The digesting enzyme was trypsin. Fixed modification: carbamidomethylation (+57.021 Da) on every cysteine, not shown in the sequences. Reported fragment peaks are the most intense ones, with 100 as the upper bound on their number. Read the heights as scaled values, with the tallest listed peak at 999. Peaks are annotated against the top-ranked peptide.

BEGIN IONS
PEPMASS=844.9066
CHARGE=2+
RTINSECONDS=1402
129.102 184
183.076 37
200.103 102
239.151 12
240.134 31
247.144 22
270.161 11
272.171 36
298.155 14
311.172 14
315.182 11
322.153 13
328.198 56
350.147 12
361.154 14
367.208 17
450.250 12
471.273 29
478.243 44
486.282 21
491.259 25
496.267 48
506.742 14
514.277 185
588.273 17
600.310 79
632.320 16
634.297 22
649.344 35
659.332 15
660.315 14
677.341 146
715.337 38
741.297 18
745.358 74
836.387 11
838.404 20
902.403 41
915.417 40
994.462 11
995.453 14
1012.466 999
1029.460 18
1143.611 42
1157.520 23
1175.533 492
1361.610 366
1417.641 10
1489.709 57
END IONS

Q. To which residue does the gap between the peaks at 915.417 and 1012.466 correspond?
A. A residue mass of 97.053, that of proline (P), matches the observed gap of 97.049.

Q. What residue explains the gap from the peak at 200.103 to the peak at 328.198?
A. Between the peaks lies a gap of 128.095, matching lysine (K), for which the residue mass is 128.095.

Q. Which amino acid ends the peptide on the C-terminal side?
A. Arginine, R.

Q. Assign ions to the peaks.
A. 1012.466 = y9, 1175.533 = y10, 1361.610 = y11, 514.277 = b4, 677.341 = b5, 200.103 = b2, 600.310 = y5, 745.358 = y12++, 1489.709 = y12, 328.198 = b3, 496.267 = b4-H2O, 478.243 = int(KWY), 915.417 = y8, 715.337 = y6, 183.076 = b2-NH3, 272.171 = y2, 649.344 = a5, 471.273 = y4, 1157.520 = y10-H2O, 486.282 = a4, 588.273 = y10++, 659.332 = b5-H2O, 311.172 = b3-NH3, 660.315 = b5-NH3, 506.742 = y9++, 315.182 = int(KW), 836.387 = prec-NH3++, 994.462 = y9-H2O, 1417.641 = b12

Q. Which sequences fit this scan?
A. AQKWYPAEDEAQPR
Estimated probability: 99%